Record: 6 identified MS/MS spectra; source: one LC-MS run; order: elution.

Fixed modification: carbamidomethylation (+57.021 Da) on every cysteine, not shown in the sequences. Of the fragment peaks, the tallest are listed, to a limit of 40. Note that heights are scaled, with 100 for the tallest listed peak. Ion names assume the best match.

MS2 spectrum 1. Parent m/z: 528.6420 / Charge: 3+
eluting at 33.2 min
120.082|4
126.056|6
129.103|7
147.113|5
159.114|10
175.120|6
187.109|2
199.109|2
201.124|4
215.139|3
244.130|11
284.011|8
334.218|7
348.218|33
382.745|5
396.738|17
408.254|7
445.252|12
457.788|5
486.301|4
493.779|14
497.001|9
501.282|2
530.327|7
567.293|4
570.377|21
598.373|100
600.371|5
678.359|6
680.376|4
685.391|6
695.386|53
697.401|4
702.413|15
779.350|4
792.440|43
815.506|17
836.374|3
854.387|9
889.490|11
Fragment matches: y1 at 175.120; internal-LS at 201.124; b7^2+ at 348.218; b8^2+ at 396.738; y9^2+ at 445.252; y10^2+ at 493.779; y5 at 501.282; a6 at 570.377; b6 at 598.373; y7-NH3 at 678.359; y7 at 695.386; y8 at 792.440; y9 at 889.490
Possible identities:
* IRLSGAPPPPPSAPAR [good]
PTMs: none; Elemental formula: C71H118N22O19; Source protein: BLOC-1-related complex subunit 6 (BORCS6, Q96GS4); Protein positions: 225-240; Order taken from the database: I1-A6, S12-A15

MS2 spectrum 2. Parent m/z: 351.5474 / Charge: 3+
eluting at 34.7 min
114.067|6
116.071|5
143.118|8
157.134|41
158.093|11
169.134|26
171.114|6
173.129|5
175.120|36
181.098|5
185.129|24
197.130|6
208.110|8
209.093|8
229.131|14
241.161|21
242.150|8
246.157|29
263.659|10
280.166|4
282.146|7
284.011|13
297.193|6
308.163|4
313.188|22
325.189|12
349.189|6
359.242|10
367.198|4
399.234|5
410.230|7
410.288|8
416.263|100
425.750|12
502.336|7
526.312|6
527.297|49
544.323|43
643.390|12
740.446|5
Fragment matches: internal-GL-CO at 143.118; a2 at 157.134; y1-NH3 at 158.093; internal-PV-CO at 169.134; internal-GL at 171.114; y1 at 175.120; b2 at 185.129; internal-PV at 197.130; y2-NH3 at 229.131; internal-LQ at 242.150; y2 at 246.157; b3 at 313.188; internal-QPV at 325.189; y3 at 359.242; y4-NH3 at 399.234; y4 at 416.263; y5-NH3 at 527.297; y5 at 544.323; y6 at 643.390; y7 at 740.446
Possible identities:
* ALQPVQGLAR [firm]
PTMs: none; Elemental formula: C46H81N15O13; Source protein: BLOC-1-related complex subunit 6 (BORCS6, Q96GS4); Protein positions: 331-340; Order taken from the database: A1-L2

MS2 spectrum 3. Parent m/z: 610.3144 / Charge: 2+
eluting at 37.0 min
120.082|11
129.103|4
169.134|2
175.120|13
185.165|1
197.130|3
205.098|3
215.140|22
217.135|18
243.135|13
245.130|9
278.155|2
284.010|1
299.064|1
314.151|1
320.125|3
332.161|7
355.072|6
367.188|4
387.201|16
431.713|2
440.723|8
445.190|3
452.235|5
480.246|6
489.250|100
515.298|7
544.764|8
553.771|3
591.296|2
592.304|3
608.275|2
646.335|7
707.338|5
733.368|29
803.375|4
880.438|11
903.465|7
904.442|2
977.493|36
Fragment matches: F immonium at 120.082; y1 at 175.120; a2 at 215.140; internal-PF-CO at 217.135; b2 at 243.135; internal-PF at 245.130; internal-PFS-H2O at 314.151; internal-PFS at 332.161; y6^2+ at 367.188; y3 at 387.201; y7-H2O^2+ at 431.713; y7^2+ at 440.723; y8-H2O^2+ at 480.246; y8^2+ at 489.250; y4 at 515.298; y9-H2O^2+ at 544.764; y9^2+ at 553.771; internal-PFSMK at 591.296; y5 at 646.335; y6 at 733.368; y7 at 880.438; y8 at 977.493
Possible identities:
* LEPFSMKPDR [firm]
PTMs: none; Elemental formula: C54H86N14O16S; Source protein: BLOC-1-related complex subunit 5 (BORCS5, Q969J3); Protein positions: 183-192; Order taken from the database: P8-D9

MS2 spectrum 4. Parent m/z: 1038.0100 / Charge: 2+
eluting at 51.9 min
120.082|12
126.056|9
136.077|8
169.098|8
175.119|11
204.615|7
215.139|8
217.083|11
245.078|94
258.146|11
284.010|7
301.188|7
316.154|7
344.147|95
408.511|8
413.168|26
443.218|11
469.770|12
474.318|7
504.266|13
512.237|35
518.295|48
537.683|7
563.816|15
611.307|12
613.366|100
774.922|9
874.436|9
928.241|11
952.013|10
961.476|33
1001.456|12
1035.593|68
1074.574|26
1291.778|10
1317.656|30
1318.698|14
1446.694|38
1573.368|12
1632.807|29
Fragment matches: a2 at 217.083; b2 at 245.078; y2-H2O at 258.146; a3 at 316.154; b3 at 344.147; b4 at 443.218; y4 at 504.266; b5-H2O at 512.237; b6-H2O at 611.307; y7 at 874.436; y8 at 961.476; b9 at 1001.456; y9 at 1074.574; y11 at 1317.656; y12 at 1446.694; y14 at 1632.807
Possible identities:
* DEVVSVENELSELQEVEK [firm]
PTMs: none; Elemental formula: C87H143N21O37; Source protein: Protein BCAP (ODF2L, Q9ULJ1); Protein positions: 389-406; Order taken from the database: D1-E2, S5-V6, N8-E9, E12-Q14, E15-K18

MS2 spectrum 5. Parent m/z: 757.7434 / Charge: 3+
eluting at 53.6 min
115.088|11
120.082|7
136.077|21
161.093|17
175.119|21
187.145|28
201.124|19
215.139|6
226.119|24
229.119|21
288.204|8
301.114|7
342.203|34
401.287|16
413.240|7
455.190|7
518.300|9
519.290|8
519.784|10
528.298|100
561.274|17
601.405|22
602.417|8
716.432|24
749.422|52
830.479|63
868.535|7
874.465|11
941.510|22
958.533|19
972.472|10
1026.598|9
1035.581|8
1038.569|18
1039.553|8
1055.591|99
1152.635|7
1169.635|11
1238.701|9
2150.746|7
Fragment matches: Y immonium at 136.077; y1 at 175.119; a2 at 201.124; internal-PQ at 226.119; b2 at 229.119; y2 at 288.204; internal-NEG at 301.114; b3 at 342.203; y3 at 401.287; internal-DLLA at 413.240; internal-PQND at 455.190; y9-H2O^2+ at 519.290; y9-NH3^2+ at 519.784; y9^2+ at 528.298; y5 at 601.405; y6 at 716.432; y7 at 830.479; y8-NH3 at 941.510; y8 at 958.533; b9-NH3 at 972.472; y9-NH3 at 1038.569; y9 at 1055.591; y10 at 1169.635
Possible identities:
* LDLLANEGYLNPQNDTVILR [firm]
PTMs: none; Elemental formula: C100H163N27O33; Source protein: E3 ubiquitin-protein ligase TRIM37 (TRIM37, O94972); Protein positions: 381-400; Order taken from the database: L1-D2, L4-L10, T16-V17

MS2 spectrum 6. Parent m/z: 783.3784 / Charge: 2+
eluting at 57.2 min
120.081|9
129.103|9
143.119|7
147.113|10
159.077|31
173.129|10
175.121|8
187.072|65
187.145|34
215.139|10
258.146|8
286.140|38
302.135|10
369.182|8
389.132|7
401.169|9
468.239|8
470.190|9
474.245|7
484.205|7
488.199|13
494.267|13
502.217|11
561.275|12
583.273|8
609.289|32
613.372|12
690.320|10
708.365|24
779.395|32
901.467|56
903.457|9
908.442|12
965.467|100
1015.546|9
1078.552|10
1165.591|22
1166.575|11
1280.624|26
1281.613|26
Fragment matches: y1-H2O at 129.103; y1 at 147.113; a2 at 159.077; b2 at 187.072; a3 at 258.146; b3 at 286.140; internal-VDS at 302.135; b4 at 401.169; b5-H2O at 470.190; b5 at 488.199; y4 at 494.267; b6-H2O at 583.273; y5 at 609.289; y6 at 708.365; y7 at 779.395; y9-CH4SO at 901.467; y8 at 908.442; y9 at 965.467; y10 at 1078.552; y11 at 1165.591; y12 at 1280.624
Possible identities:
* DAVDSLGEAVDM[Oxidation]SIK [firm]
PTMs: oxidation on M12; Elemental formula: C64H108N16O27S; Source protein: BLOC-1-related complex subunit 6 (BORCS6, Q96GS4); Protein positions: 302-316; Order taken from the database: D1-A2, M12-I14

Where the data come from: The sample is from Homo sapiens. Proteolysis: trypsin. The fragmentation method was HCD.